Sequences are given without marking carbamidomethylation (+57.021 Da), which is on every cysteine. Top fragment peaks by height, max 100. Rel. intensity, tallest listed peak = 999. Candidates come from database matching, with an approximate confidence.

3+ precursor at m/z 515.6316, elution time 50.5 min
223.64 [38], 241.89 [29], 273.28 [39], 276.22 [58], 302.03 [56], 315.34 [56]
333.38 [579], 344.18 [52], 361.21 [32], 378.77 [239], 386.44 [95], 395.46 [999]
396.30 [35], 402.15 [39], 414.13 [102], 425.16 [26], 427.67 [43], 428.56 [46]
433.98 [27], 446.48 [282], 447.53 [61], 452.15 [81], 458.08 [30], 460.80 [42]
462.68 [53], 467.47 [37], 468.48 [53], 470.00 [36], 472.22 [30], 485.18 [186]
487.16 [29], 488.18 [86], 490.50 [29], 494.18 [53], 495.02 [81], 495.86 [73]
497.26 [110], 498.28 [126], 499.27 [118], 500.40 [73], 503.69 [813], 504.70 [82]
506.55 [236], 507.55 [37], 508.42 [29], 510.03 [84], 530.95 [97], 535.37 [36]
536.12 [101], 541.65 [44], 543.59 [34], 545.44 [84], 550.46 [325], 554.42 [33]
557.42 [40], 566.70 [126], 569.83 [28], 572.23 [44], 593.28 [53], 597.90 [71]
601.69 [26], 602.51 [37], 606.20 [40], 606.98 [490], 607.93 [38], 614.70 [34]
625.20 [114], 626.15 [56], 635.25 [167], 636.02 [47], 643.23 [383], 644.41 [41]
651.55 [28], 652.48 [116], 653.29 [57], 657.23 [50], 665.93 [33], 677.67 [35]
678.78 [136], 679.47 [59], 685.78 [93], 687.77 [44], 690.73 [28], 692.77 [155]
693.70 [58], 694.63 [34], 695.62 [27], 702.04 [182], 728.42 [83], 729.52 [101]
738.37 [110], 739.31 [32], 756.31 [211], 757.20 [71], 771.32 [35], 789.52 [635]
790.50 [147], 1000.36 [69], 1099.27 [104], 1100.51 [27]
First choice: AAVTAASALPFVIGTR
Chance of being right: 99%
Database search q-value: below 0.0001
Order taken from the database: T4-A5, P10-F11
Explained peaks: y2 (276.22), y3 (333.38), b9++ (378.77), y7++ (395.46), b5 (414.13), y4 (446.48), y4 M+1 (447.53), y8++ (452.15), b6 (485.18), y10++ (530.95), y5 (545.44), b12++ (550.46), y11++ (566.70), b7 (572.23), b13++ (606.98), b14++ (635.25), b8 (643.23), b8 M+1 (644.41), y13++ (652.48), b15++ (685.78), y14++ (702.04), y15-H2O++ or a9 (728.42), b9-H2O (738.37), b9-H2O M+1 (739.31), b9 (756.31), b9 M+1 (757.20), y7 (789.52), y7 M+1 (790.50)

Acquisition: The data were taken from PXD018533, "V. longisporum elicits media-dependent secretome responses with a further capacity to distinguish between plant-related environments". Sample origin: Verticillium longisporum. Recorded for this sample: strain: Vl43; material: culture supernatant (exoproteome); medium: simulated xylem medium; time: 4 days in test medium after 4 days pre-culture. Proteins were digested with trypsin. Measured on LTQ Orbitrap Velos (CID). The fragment scans are low resolution (about ±0.5 m/z).